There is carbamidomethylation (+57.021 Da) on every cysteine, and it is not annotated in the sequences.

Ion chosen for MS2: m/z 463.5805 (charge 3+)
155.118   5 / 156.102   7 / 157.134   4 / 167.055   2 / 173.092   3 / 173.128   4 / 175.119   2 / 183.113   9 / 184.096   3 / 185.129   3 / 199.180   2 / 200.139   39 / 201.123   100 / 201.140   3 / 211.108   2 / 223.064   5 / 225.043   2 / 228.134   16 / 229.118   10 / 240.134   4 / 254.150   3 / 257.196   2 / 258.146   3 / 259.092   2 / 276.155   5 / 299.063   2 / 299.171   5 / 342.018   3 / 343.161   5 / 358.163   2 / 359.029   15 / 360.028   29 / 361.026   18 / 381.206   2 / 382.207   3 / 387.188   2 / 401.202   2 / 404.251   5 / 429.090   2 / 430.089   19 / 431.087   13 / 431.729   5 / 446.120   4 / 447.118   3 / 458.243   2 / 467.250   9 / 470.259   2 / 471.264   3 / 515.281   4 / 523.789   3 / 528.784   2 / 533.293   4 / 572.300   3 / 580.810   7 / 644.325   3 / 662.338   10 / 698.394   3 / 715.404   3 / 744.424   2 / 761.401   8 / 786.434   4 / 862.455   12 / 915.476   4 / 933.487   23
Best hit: DINIATVEEKKE
Confidence: 0.99
Not ruled out: none
Mass error: +0.1 ppm; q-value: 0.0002; Taxon: Aquifex aeolicus; Precursor neutral mass: 1387.720 Da
Labelled peaks: {"276.155": "y2", "404.251": "y3", "533.293": "y4", "662.338": "y5", "761.401": "y6", "381.206": "y6(2+)", "862.455": "y7", "431.729": "y7(2+)", "933.487": "y8", "467.250": "y8(2+)", "523.789": "y9(2+)", "580.810": "y10(2+)", "229.118": "b2", "343.161": "b3", "258.146": "y2-18", "515.281": "y4-18", "644.325": "y5-18", "915.476": "y8-18", "458.243": "y8-18(2+)", "572.300": "y10-17(2+)", "211.108": "b2-18", "201.123": "a2", "157.134": "int. IA-28", "173.092": "int. AT", "185.129": "int. IA", "200.139": "int. IN-28", "228.134": "int. IN", "257.196": "int. KK", "259.092": "int. EE", "299.171": "int. NIA", "358.163": "int. VEE", "387.188": "int. EEK", "401.202": "int. ATVE"}

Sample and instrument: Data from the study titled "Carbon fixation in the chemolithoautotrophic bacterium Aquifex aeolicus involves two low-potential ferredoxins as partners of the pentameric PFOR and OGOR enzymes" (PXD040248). Sample organism: Aquifex aeolicus. Experimental condition: strain: VF5; material: cells; medium: SME mineral medium with H2/CO2 and thiosulfate; time: late exponential phase; extract: soluble fraction. Protease for the digest: trypsin. The instrument in this experiment was Q Exactive; ions were fragmented by HCD.